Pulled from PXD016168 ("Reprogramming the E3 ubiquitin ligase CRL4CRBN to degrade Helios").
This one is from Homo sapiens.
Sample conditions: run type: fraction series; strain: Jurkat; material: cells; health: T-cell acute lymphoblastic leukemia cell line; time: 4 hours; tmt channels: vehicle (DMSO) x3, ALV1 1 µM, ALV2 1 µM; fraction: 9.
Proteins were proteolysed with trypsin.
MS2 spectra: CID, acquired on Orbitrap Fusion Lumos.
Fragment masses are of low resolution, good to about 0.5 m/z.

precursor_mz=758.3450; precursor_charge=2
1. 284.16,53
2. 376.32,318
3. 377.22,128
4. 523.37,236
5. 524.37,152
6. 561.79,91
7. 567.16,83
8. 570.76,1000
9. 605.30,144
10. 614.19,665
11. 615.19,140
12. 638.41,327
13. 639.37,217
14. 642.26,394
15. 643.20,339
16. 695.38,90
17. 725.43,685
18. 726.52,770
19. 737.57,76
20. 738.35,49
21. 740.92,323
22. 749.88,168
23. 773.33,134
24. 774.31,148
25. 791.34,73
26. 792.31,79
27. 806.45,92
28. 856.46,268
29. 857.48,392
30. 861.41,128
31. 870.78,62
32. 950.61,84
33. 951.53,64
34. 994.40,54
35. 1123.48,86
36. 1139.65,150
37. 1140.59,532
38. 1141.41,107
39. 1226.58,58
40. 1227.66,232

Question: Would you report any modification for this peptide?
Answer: Affirmative: carbamidomethylation on C2 and a TMT 6/10/11-plex tag on K10.

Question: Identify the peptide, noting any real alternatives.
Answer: EC(+57.02)SPWMSDFK(+229.16) (high)

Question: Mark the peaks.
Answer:
- 376.32: y1
- 523.37: y2
- 570.76: y7(2+)
- 614.19: y8(2+)
- 638.41: y3
- 642.26: b5-18
- 725.43: y4
- 773.33: b6-18
- 791.34: b6
- 856.46: y5
- 1139.65: y7
- 1140.59: b9
- 1141.41: b9 M+1
- 1226.58: y8